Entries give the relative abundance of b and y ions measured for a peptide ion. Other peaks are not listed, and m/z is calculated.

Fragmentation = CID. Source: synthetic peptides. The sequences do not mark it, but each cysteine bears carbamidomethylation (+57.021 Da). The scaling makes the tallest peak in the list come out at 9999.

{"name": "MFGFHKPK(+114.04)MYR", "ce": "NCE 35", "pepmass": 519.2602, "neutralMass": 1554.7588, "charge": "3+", "peakList": {"175.12": [100, "y1"],"279.12": [800, "b2"],"336.14": [300, "b3"],"338.18": [100, "y2"],"374.68": [100, "b6^2+"],"404.71": [1200, "y5^2+"],"469.22": [1800, "y3"],"483.21": [200, "b4"],"537.29": [2400, "y7^2+"],"544.28": [100, "b8^2+"],"609.80": [100, "b9^2+"],"610.82": [800, "y8^2+"],"620.26": [400, "b5"],"639.33": [9999, "y9^2+"],"691.33": [100, "b10^2+"],"712.87": [7099, "y10^2+"],"748.36": [200, "b6"],"808.41": [1300, "y5"],"936.51": [200, "y6"]}}

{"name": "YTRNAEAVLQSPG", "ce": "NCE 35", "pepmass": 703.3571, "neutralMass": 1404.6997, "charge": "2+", "peakList": {"260.12": [2700, "y3"],"388.18": [700, "y4"],"421.22": [200, "b3"],"453.23": [300, "b8^2+"],"501.27": [3200, "y5"],"509.77": [300, "b9^2+"],"535.26": [200, "b4"],"571.30": [300, "y11^2+"],"573.80": [600, "b10^2+"],"600.34": [1300, "y6"],"606.30": [800, "b5"],"617.31": [7001, "b11^2+"],"621.83": [700, "y12^2+"],"665.84": [1100, "b12^2+"],"671.37": [2900, "y7"],"735.34": [1200, "b6"],"800.41": [700, "y8"],"806.38": [1700, "b7"],"871.45": [400, "y9"],"905.45": [9999, "b8"],"985.49": [100, "y10"],"1018.53": [3501, "b9"],"1146.59": [5698, "b10"],"1233.62": [7099, "b11"]}}

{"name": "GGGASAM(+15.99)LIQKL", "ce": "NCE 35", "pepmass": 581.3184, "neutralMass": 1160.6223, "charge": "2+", "peakList": {"243.11": [900, "b4"],"260.20": [4199, "y2"],"330.14": [1500, "b5"],"381.23": [200, "y6^2+"],"388.26": [3601, "y3"],"401.18": [1200, "b6"],"416.75": [400, "y7^2+"],"460.27": [400, "y8^2+"],"495.79": [900, "y9^2+"],"501.34": [2800, "y4"],"515.77": [7997, "b11^2+"],"524.30": [1700, "y10^2+"],"548.21": [1800, "b7"],"552.81": [9999, "y11^2+"],"614.42": [1300, "y5"],"661.30": [2400, "b8"],"761.46": [1899, "y6"],"774.38": [5000, "b9"],"832.50": [2600, "y7"],"902.44": [8700, "b10"],"919.53": [200, "y8"],"990.57": [100, "y9"],"1030.54": [1100, "b11"],"1047.59": [100, "y10"]}}

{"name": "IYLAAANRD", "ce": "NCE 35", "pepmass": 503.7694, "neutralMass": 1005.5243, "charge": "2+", "peakList": {"273.64": [200, "y5^2+"],"277.15": [4899, "b2"],"290.15": [500, "y2"],"309.15": [100, "y6^2+"],"365.70": [1300, "y7^2+"],"390.24": [5000, "b3"],"404.19": [1999, "y3"],"437.25": [7499, "b8^2+"],"447.23": [4399, "y8^2+"],"461.28": [2800, "b4"],"475.23": [8700, "y4"],"532.31": [2400, "b5"],"546.26": [5600, "y5"],"603.35": [1500, "b6"],"617.30": [6298, "y6"],"717.39": [300, "b7"],"730.38": [9999, "y7"],"873.49": [400, "b8"],"893.45": [400, "y8"]}}

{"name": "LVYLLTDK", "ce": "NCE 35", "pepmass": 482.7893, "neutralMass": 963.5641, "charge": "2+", "peakList": {"147.11": [200, "y1"],"213.16": [2199, "b2"],"262.14": [200, "y2"],"363.19": [400, "y3"],"376.22": [500, "b3"],"376.71": [400, "y6^2+"],"426.25": [300, "y7^2+"],"476.27": [1000, "y4"],"489.31": [100, "b4"],"589.36": [900, "y5"],"602.39": [400, "b5"],"703.44": [400, "b6"],"752.42": [9999, "y6"],"818.47": [200, "b7"],"851.49": [300, "y7"]}}

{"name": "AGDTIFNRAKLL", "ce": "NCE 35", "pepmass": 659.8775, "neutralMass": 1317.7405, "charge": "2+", "peakList": {"244.09": [900, "b3"],"245.19": [500, "y2"],"345.14": [900, "b4"],"357.73": [600, "y6^2+"],"373.28": [500, "y3"],"431.27": [700, "y7^2+"],"438.22": [400, "b8^2+"],"444.32": [600, "y4"],"458.22": [1000, "b5"],"473.74": [400, "b9^2+"],"487.81": [300, "y8^2+"],"537.79": [1999, "b10^2+"],"538.33": [3000, "y9^2+"],"594.33": [9999, "b11^2+"],"595.85": [1999, "y10^2+"],"600.42": [1400, "y5"],"605.29": [1700, "b6"],"624.36": [1700, "y11^2+"],"714.46": [1400, "y6"],"719.34": [200, "b7"],"861.53": [4499, "y7"],"875.44": [1300, "b8"],"946.47": [2500, "b9"],"974.61": [800, "y8"],"1074.57": [1899, "b10"],"1075.66": [1000, "y9"],"1190.69": [100, "y10"]}}

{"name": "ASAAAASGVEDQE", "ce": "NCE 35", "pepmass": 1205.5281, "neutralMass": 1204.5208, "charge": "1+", "peakList": {"391.15": [100, "y3"],"443.22": [400, "b6"],"520.19": [400, "y4"],"530.26": [300, "b7"],"587.28": [1000, "b8"],"619.26": [300, "y5"],"676.28": [2300, "y6"],"686.35": [4699, "b9"],"763.31": [6201, "y7"],"815.39": [3798, "b10"],"834.35": [5000, "y8"],"905.38": [3798, "y9"],"930.42": [5898, "b11"],"976.42": [2400, "y10"],"1047.46": [2099, "y11"],"1058.47": [9999, "b12"],"1134.49": [200, "y12"]}}

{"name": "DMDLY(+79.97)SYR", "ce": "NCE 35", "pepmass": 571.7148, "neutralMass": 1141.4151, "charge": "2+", "peakList": {"175.12": [700, "y1"],"247.07": [2199, "b2"],"334.63": [300, "y4^2+"],"338.18": [1100, "y2"],"362.10": [5200, "b3"],"391.17": [700, "y5^2+"],"425.21": [2600, "y3"],"448.68": [3200, "y6^2+"],"475.19": [2400, "b4"],"514.20": [2600, "y7^2+"],"668.24": [7997, "y4"],"718.22": [1300, "b5"],"781.33": [3999, "y5"],"805.25": [500, "b6"],"896.35": [9999, "y6"],"968.31": [1100, "b7"],"1027.40": [200, "y7"]}}

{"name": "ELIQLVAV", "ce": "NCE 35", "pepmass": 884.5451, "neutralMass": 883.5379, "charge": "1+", "peakList": {"356.22": [200, "b3"],"484.28": [400, "b4"],"529.33": [400, "y5"],"597.36": [1800, "b5"],"642.42": [100, "y6"],"696.43": [9999, "b6"],"767.47": [7099, "b7"]}}

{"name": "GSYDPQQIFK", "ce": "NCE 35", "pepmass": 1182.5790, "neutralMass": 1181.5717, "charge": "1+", "peakList": {"535.32": [300, "y4"],"648.26": [100, "b6"],"760.44": [9999, "y6"],"776.32": [500, "b7"],"875.46": [300, "y7"],"889.41": [1899, "b8"],"1036.47": [900, "b9"],"1038.53": [200, "y8"]}}

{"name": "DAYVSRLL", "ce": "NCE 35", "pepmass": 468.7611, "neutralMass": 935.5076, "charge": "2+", "peakList": {"187.07": [1300, "b2"],"245.19": [700, "y2"],"294.20": [100, "y5^2+"],"346.67": [800, "b6^2+"],"350.13": [5898, "b3"],"375.73": [6098, "y6^2+"],"401.29": [1800, "y3"],"403.21": [1200, "b7^2+"],"411.25": [700, "y7^2+"],"449.20": [6201, "b4"],"488.32": [9999, "y4"],"536.24": [700, "b5"],"587.39": [9799, "y5"],"692.34": [1600, "b6"],"750.45": [3300, "y6"],"805.42": [2900, "b7"]}}

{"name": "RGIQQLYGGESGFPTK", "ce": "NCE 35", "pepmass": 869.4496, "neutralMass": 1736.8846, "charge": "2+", "peakList": {"327.21": [800, "b3"],"345.21": [3601, "y3"],"455.27": [400, "b4"],"492.28": [500, "y4"],"549.30": [500, "y5"],"551.79": [200, "b10^2+"],"583.33": [500, "b5"],"595.30": [100, "b11^2+"],"623.81": [100, "b12^2+"],"636.34": [2199, "y6"],"696.42": [1300, "b6"],"697.35": [600, "b13^2+"],"745.87": [200, "b14^2+"],"765.38": [200, "y7"],"796.40": [200, "b15^2+"],"822.40": [400, "y8"],"859.48": [1700, "b7"],"879.42": [600, "y9"],"916.50": [500, "b8"],"973.52": [500, "b9"],"1042.48": [900, "y10"],"1102.56": [3000, "b10"],"1155.57": [400, "y11"],"1189.60": [700, "b11"],"1246.62": [1899, "b12"],"1283.63": [100, "y12"],"1393.69": [9999, "b13"],"1411.69": [100, "y13"],"1581.79": [100, "y15"],"1591.79": [500, "b15"]}}

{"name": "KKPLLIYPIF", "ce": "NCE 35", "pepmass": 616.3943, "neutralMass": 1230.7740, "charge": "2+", "peakList": {"257.20": [425, "b2"],"279.17": [319, "y2"],"376.22": [2553, "y3"],"428.79": [213, "b7^2+"],"467.33": [532, "b4"],"477.31": [2127, "b8^2+"],"533.85": [9999, "b9^2+"],"539.29": [4362, "y4"],"552.35": [425, "y9^2+"],"580.42": [1064, "b5"],"652.37": [213, "y5"],"693.50": [5107, "b6"],"765.45": [213, "y6"],"856.57": [5639, "b7"],"953.62": [638, "b8"],"975.59": [1595, "y8"],"1066.70": [1277, "b9"],"1103.69": [319, "y9"]}}

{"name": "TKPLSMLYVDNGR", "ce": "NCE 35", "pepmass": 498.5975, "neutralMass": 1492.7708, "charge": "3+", "peakList": {"173.60": [465, "y3^2+"],"175.12": [698, "y1"],"230.15": [1628, "b2"],"232.14": [233, "y2"],"280.64": [2790, "y5^2+"],"329.68": [3952, "b6^2+"],"346.18": [1395, "y3"],"362.17": [5346, "y6^2+"],"386.23": [5580, "b7^2+"],"418.72": [2558, "y7^2+"],"440.29": [1395, "b4"],"461.21": [9999, "y4"],"467.76": [6977, "b8^2+"],"484.24": [1860, "y8^2+"],"517.29": [3257, "b9^2+"],"527.32": [698, "b5"],"560.28": [8837, "y5"],"574.80": [1163, "b10^2+"],"584.29": [233, "y10^2+"],"631.83": [698, "b11^2+"],"632.82": [3257, "y11^2+"],"658.36": [2093, "b6"],"660.34": [465, "b12^2+"],"723.34": [5815, "y6"],"771.44": [3488, "b7"],"836.43": [233, "y7"],"934.51": [1628, "b8"]}}